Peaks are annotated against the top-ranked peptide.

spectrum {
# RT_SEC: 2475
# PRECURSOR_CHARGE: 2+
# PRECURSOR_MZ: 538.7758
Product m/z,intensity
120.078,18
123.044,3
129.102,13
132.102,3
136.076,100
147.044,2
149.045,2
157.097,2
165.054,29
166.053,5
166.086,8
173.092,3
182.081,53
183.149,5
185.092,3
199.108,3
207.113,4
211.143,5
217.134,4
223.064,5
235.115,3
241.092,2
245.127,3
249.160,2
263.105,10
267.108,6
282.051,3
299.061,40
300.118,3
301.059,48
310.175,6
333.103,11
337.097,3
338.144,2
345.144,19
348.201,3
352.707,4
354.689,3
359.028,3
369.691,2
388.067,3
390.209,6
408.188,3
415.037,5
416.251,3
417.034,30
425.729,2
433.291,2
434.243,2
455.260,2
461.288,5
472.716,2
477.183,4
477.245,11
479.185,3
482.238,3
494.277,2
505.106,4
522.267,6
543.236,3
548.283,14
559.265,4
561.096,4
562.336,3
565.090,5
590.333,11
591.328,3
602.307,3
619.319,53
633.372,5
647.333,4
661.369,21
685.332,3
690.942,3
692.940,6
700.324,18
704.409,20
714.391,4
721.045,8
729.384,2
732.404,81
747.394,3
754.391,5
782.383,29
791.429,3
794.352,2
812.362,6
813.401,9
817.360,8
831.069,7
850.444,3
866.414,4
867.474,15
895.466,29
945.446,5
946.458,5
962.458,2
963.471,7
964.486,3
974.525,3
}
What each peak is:
182.081 → y1
345.144 → y2
866.414 → y7
963.471 → y8
482.238 → y8^2
211.143 → b2
461.288 → b4
590.333 → b5
661.369 → b6
732.404 → b7
895.466 → b8
945.446 → y8-H2O
714.391 → b7-H2O
183.149 → a2
433.291 → a4
562.336 → a5
633.372 → a6
704.409 → a7
867.474 → a8
348.201 → PLH internal
477.245 → PLHE internal
548.283 → PLHEA internal
619.319 → PLHEAA internal
136.076 → immonium Y
Match: LPLHEAAYY, almost certain, 99%
Modified residues: none
Elemental formula: C52H73N11O14
Precursor mass error: +3.0 ppm
Share of listed intensity explained: 49%
Bond coverage: 7 of 8
Residues the ladder does not order: L3-H4

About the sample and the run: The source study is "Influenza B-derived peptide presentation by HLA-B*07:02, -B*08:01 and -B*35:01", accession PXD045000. Species of origin: Homo sapiens. Digestion protocol: none (no protease). The mass spectrometer was Q Exactive.